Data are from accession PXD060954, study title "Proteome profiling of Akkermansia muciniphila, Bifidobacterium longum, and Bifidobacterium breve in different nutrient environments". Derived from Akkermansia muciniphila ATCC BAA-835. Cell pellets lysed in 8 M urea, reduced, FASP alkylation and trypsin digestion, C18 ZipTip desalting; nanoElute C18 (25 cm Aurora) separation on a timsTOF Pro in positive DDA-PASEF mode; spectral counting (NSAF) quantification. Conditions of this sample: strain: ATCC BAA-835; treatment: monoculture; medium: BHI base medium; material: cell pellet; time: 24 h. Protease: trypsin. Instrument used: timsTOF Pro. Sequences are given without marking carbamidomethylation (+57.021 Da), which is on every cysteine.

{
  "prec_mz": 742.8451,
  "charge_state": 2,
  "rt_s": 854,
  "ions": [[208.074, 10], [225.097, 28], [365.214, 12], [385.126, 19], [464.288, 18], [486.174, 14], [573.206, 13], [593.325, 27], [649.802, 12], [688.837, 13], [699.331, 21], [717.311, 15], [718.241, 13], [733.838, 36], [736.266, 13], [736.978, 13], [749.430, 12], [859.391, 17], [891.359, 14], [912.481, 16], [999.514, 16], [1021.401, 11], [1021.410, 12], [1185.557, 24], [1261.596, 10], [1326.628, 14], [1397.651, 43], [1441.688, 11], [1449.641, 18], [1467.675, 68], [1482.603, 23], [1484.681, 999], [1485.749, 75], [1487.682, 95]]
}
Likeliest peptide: SHCTSYGVEVAFK (prob. 99%)
Modifications: only the fixed ones | Elemental formula: C65H97N17O21S | Calculated mass: 1483.6766 Da | Precursor error: -0.6 ppm | Matched intensity: 74% | Bonds covered: 9 of 12 | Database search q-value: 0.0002 | Source protein: TonB-dependent receptor (Amuc_1684, B2UM58) | Position in protein: 525-537 | Neutral mass: 1483.676 Da | Peptide ends: one end was not made by the enzyme | Residues the ladder does not order: G7-V8, A11-K13
Fragment assignments: {"b2+": 225.097, "y3+": 365.214, "b3+": 385.126, "y4+": 464.288, "b4+": 486.174, "b5+": 573.206, "y5+": 593.325, "y12++": 699.331, "p-H2O++": 733.838, "b6+": 736.266, "y7+": 749.430, "y8+": 912.481, "y9+": 999.514, "b9+": 1021.401, "y12+": 1397.651, "p+": 1484.681}